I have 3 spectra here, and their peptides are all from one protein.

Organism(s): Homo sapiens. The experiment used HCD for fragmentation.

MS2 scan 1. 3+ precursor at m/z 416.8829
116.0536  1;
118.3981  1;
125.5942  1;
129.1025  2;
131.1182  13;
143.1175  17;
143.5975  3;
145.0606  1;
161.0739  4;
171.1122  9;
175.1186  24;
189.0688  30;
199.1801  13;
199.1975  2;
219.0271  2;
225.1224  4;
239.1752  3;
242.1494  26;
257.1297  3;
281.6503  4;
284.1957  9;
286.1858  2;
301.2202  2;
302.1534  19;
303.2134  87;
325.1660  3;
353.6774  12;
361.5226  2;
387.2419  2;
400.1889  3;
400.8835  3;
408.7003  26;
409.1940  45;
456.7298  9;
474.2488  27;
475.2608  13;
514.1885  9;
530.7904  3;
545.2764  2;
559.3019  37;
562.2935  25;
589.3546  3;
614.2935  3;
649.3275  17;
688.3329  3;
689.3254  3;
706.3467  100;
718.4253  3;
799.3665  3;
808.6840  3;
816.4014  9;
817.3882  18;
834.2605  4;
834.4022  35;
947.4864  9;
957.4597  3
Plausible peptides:
1. MGLLQGSSGDKR (0.99)
Peak labels:
143.1175	internal GL-CO
143.5975	y2-NH3++
145.0606	internal GS
161.0739	a2
171.1122	internal GL
175.1186	y1
189.0688	b2
242.1494	internal LQ
281.6503	y5++
284.1957	internal GLL
286.1858	y2-NH3
302.1534	b3
303.2134	y2
325.1660	y6++
353.6774	y7++
408.7003	y8-H2O++
409.1940	y8-NH3++
474.2488	y9++
475.2608	y4
530.7904	y10++
559.3019	y11++
562.2935	y5
649.3275	y6
688.3329	y7-H2O
689.3254	y7-NH3
706.3467	y7
816.4014	y8-H2O
834.4022	y8
947.4864	y9

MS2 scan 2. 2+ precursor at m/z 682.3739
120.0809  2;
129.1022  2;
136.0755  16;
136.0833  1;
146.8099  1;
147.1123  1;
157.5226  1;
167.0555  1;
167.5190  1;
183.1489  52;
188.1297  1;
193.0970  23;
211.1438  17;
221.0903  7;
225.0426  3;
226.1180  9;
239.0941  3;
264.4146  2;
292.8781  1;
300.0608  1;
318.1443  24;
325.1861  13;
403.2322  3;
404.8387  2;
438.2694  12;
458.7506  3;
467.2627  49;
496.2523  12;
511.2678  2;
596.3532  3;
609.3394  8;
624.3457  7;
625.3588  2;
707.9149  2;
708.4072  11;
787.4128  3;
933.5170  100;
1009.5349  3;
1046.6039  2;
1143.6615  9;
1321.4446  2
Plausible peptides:
1. GYPIPQVIWYK (0.99)
Peak labels:
129.1022	y1-H2O
136.0755	immonium Y
147.1123	y1
183.1489	internal PI-CO
193.0970	a2
211.1438	internal PI
221.0903	b2
226.1180	internal PQ
318.1443	b3
325.1861	internal PQV
438.2694	internal IPQV
458.7506	y7-NH3++
467.2627	y7++
496.2523	y3
609.3394	y4
624.3457	internal PQVIW
708.4072	y5
787.4128	internal PQVIWY
933.5170	y7
1046.6039	y8
1143.6615	y9

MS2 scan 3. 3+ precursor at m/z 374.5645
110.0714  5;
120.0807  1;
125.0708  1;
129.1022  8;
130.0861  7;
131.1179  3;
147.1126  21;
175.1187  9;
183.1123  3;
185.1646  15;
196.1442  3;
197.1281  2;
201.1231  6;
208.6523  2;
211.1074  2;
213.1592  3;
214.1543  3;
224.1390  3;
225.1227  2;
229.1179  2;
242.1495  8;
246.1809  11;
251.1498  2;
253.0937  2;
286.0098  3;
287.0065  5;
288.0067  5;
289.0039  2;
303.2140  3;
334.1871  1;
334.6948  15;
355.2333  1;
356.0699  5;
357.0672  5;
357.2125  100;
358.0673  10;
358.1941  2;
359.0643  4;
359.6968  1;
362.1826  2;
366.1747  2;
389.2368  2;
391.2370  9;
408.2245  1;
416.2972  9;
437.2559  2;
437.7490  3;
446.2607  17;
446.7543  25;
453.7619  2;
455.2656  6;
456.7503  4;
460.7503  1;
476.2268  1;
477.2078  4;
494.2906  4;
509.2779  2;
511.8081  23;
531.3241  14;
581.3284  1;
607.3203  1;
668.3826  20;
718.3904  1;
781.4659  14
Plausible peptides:
1. VLQLHDLKR (0.99)
Peak labels:
110.0714	immonium H
175.1187	y1
185.1646	a2
201.1231	internal DL-CO
208.6523	y3++
213.1592	b2
214.1543	internal LQ-CO
229.1179	internal DL
242.1495	internal LQ
251.1498	internal LH
253.0937	internal HD
303.2140	y2
334.6948	y5++
355.2333	internal LQL
357.2125	internal DLK
366.1747	internal LHD
391.2370	y6++
416.2972	y3
446.2607	y7-H2O++
446.7543	y7-NH3++
455.2656	y7++
511.8081	y8++
531.3241	y4
668.3826	y5
781.4659	y6

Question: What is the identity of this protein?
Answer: Cell surface glycoprotein MUC18 (MCAM, P43121).

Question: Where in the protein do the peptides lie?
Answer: GYPIPQVIWYK (166-176), VLQLHDLKR (391-399), MGLLQGSSGDKR (621-632).

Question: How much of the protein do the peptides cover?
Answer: Residue count: 32 covered of 646 total (5%).